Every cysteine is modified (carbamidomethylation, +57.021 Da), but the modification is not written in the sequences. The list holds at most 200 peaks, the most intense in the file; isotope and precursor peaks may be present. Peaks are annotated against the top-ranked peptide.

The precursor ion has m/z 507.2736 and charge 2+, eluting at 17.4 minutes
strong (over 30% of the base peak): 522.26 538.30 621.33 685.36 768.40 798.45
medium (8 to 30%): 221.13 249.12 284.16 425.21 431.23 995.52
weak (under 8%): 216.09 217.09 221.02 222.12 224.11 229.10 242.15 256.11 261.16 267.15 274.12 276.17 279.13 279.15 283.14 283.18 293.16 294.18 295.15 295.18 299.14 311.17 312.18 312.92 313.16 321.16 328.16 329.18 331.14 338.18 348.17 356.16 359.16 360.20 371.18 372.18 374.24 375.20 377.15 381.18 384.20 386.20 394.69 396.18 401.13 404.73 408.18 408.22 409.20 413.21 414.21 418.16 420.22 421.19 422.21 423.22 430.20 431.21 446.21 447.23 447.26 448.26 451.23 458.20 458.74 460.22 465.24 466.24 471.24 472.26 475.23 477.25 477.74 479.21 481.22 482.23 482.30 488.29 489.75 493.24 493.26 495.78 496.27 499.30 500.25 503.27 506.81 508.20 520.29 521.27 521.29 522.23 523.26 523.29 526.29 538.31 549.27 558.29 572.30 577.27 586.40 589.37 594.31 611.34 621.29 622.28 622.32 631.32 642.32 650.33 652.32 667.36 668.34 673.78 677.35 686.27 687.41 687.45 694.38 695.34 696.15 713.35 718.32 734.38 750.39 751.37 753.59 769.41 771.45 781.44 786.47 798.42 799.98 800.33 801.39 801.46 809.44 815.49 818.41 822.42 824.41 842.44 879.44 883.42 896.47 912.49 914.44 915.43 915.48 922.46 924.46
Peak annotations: y2 +YR 338.18 | y3 +S 425.21 | y4 +L 538.30 | y5 +F 685.36 | y6 +L 798.45 | y7 +N 912.49 | b3 +TNL 329.18 | y2-NH3 321.16 | y4-H2O 520.29 | y4-NH3 521.27 | y5-H2O 667.36 | y5-NH3 668.34 | b3-H2O 311.17 | b5-NH3 572.30 | internal LF 261.16 | internal LFL 374.24 | internal NLF 375.20 | internal NLFL 488.29 | y4-H2O M+1 521.29
Interpretation: TNLFLSYR
Confidence: near certain
Not ruled out: nothing close
Modified residues: none
Molecular formula: C47H72N12O13
Monoisotopic mass: 1012.5342 Da
Share of listed intensity explained: 39%
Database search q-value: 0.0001
Protein match: t-SNARE affecting a late Golgi compartment protein 2 (TLG2, Q08144)
Species: Saccharomyces cerevisiae
Neutral mass: 1012.533 Da
Order not shown by the fragments: Y7-R8

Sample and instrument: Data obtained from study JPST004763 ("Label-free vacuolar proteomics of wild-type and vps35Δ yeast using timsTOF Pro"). The sample derives from Saccharomyces cerevisiae. Isolated vacuoles digested with the iST kit; label-free DDA-PASEF on a timsTOF Pro; searched against UniProt yeast with PEAKS Studio X at 1% FDR. The sample: strain: BY4741; material: isolated vacuoles; genotype: vps35 deletion; time: stationary phase. The protease used was trypsin. Acquisition was done on timsTOF Pro.